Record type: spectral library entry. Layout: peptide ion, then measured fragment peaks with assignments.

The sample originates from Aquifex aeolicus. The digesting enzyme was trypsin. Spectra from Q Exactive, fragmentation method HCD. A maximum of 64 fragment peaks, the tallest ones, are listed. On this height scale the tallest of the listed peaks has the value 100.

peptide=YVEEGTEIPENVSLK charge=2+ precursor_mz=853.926
175.360	8
235.144	58 (a2)
255.145	11
260.197	14 (y2)
263.138	26 (b2)
290.463	9
347.229	13 (y3)
361.439	10
381.144	10
392.184	15 (b3)
786.436	100 (y7)
790.416	14
899.516	21 (y8)
1186.620	21 (y11)
1201.263	11
1408.712	12
1444.729	24 (y13)
How sure: 99%

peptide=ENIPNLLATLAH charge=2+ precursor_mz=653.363
155.081	15
156.076	21 (y1)
157.133	15
159.092	10
171.112	13
173.093	8
173.128	10
175.119	14
183.149	14
185.128	11
185.164	9
187.071	10
187.108	18
197.128	14
199.071	7
199.181	9
201.123	13
211.143	10
212.102	25
213.159	7
215.139	17
216.098	7 (a2)
226.082	44 (b2-18)
227.066	7 (b2-17)
229.118	9
229.154	23
243.133	11
244.092	100 (b2)
247.073	9
260.197	10
261.158	9
268.166	9
276.154	9
294.144	9
300.156	7
304.096	24
311.171	14
325.188	17 (internal NIP)
340.195	9 (y3)
350.715	10
355.069	17
357.175	8 (b3)
438.273	8 (internal IPNL)
441.244	13 (y4)
475.277	24 (y9(2+))
512.285	20 (y5)
520.256	8
546.779	15
610.353	7 (internal PNLLAT)
625.363	16 (y6)
694.350	12
700.423	33
705.422	9
738.455	8 (y7)
761.392	10
794.476	10
813.507	8
825.379	19
852.497	8 (y8)
890.422	16
949.546	72 (y9)
985.594	10
995.495	14
1092.556	9
How sure: 99%

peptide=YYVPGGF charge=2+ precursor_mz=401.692
155.081	22 (internal PG)
159.077	5
166.086	78 (y1)
175.120	13
177.102	14
212.103	25 (internal PGG)
216.576	7
217.150	9
223.107	19 (y2)
230.447	5
251.151	11
254.150	7 (internal VPG)
260.196	11
299.139	70 (a2)
318.148	7
324.560	6
327.134	55 (b2)
347.172	11
375.166	18
377.182	20 (y4)
383.103	15
418.942	12
418.995	100
419.547	6
426.200	8 (b3)
510.234	20
538.230	16
646.288	6
721.652	7
How sure: 90%

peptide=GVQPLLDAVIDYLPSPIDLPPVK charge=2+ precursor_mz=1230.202
155.070	53
157.097	6 (b2)
173.080	9
175.119	5
183.149	13 (internal PL-28)
199.096	9
211.144	22 (internal PL)
213.159	5 (internal VI)
217.106	5
244.129	13
285.155	14 (b3)
312.192	6
324.227	20 (internal PLL)
339.201	5 (internal QPL)
343.234	5 (y3)
353.217	5
382.208	6 (b4)
422.276	6 (y4-18)
423.293	5
439.255	35 (internal PLLD)
440.287	89 (y4)
495.293	6 (b5)
510.301	10
550.287	7
553.370	36 (y5)
581.369	5
608.378	12 (b6)
609.361	28 (internal PLLDAV)
621.325	6
623.336	8 (internal PSPIDL)
666.382	5
668.397	7 (y6)
705.393	6 (b7-18)
720.396	6
722.445	8
790.394	5
794.441	15 (b8)
795.426	5
837.476	10
878.532	13 (y8)
893.510	20 (b9)
904.479	5
965.553	5
1000.538	8
1006.604	6 (b10)
1014.514	5
1062.618	100 (y10)
1113.621	6
1175.706	25 (y11)
1186.671	17
1284.675	5 (b12)
1338.769	23 (y12)
1340.757	5
1453.793	35 (y13)
1566.877	42 (y14)
1665.949	17 (y15)
1736.975	12 (y16)
1794.940	6
1852.005	18 (y17)
1907.044	6
1908.028	9
1965.100	5 (y18)
1966.076	8
2175.242	6 (y20)
How sure: 90%